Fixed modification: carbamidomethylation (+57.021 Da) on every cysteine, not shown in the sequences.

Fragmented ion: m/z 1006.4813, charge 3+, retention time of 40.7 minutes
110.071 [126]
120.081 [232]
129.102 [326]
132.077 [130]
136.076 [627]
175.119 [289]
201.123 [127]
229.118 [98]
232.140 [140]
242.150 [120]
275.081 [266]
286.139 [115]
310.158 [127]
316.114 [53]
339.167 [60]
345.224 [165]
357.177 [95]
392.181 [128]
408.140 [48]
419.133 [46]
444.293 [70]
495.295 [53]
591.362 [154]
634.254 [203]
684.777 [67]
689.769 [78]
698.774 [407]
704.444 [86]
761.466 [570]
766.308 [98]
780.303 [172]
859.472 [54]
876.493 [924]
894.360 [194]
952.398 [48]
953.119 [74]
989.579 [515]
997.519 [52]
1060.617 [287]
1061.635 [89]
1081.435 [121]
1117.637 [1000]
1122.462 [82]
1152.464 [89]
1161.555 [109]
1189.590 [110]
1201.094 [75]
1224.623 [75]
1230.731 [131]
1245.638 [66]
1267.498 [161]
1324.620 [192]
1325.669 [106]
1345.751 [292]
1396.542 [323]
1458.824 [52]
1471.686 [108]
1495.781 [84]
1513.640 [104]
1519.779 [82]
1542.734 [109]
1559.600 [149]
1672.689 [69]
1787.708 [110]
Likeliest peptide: NCGSFTREEADEYIDIGALN[Deamidated]GIFVLGR
Chance of being right: 0.99
Close rivals: none close
Theoretical neutral mass: 3016.4237 Da
Precursor error: -0.5 ppm
Share of listed intensity explained: 77%
Bonds covered: 21 of 26
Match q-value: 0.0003
Source protein: ATP-citrate synthase (ACLY, P53396)
Observed mass: 3016.422 Da
Stretches of unproven order: N1-C2, G3-S4, F5-E8
Peak annotations: imm F = 120.081, imm Y = 136.076, y1 = 175.119, int(ID-CO) = 201.123, int(ID) = 229.118, y2 = 232.140, int(IGA) = 242.150, b2 = 275.081, int(DIG) = 286.139, int(EAD) = 316.114, y3 = 345.224, int(DIGA) = 357.177, int(YID) = 392.181, int(DEY) = 408.140, b4 = 419.133, y4 = 444.293, y9 2+ = 495.295, y5 = 591.362, b11 2+ = 634.254, b12-H2O 2+ = 689.769, b12 2+ = 698.774, y6 = 704.444, y7 = 761.466, b13 2+ = 780.303, y8-NH3 = 859.472, y8 = 876.493, b15 2+ = 894.360, b8 = 952.398, y9 = 989.579, y10 = 1060.617, b9 = 1081.435, y11 = 1117.637, b10 = 1152.464, b11 = 1267.498, y13 = 1345.751, b12 = 1396.542, y14 = 1458.824, b13 = 1559.600, b14 = 1672.689, b15 = 1787.708

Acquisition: Source organism: Homo sapiens. enzyme=trypsin. Method used for fragmentation: HCD.